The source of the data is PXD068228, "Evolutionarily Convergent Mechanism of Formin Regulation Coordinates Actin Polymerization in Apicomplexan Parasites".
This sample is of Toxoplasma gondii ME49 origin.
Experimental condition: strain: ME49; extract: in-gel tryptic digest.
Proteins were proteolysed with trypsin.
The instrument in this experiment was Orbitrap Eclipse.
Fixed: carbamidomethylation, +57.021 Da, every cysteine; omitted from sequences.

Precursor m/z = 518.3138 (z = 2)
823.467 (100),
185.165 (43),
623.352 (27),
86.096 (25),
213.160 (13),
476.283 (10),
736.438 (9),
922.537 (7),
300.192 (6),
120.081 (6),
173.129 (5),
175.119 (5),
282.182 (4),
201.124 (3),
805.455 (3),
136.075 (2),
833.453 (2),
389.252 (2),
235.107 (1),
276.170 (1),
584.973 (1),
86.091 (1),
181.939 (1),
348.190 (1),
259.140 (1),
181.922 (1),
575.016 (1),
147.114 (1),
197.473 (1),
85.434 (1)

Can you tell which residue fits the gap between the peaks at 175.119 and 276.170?
Observed 101.051, residue mass 101.048, matched to threonine (T).

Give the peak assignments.
mz,ion
823.467,y7+
185.165,a2+
623.352,y5+
86.096,imm. L/I
213.160,b2+
476.283,y4+
736.438,y6+
922.537,y8+
300.192,b3+
120.081,imm. F
173.129,int SL-CO
175.119,y1+
282.182,b3-H2O+
201.124,int SL
805.455,y7-H2O+
389.252,y3+
235.107,int FS
276.170,y2+
348.190,int SLF
259.140,y2-NH3+

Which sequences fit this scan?
LVSLFSLTR (prob. 99%)

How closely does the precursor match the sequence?
The theoretical value, m/z 518.3135, yields a relative error of +0.6 ppm.

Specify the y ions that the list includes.
y1, y2, y3, y4, y5, y6, y7 and y8.

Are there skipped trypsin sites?
Missed sites: 0.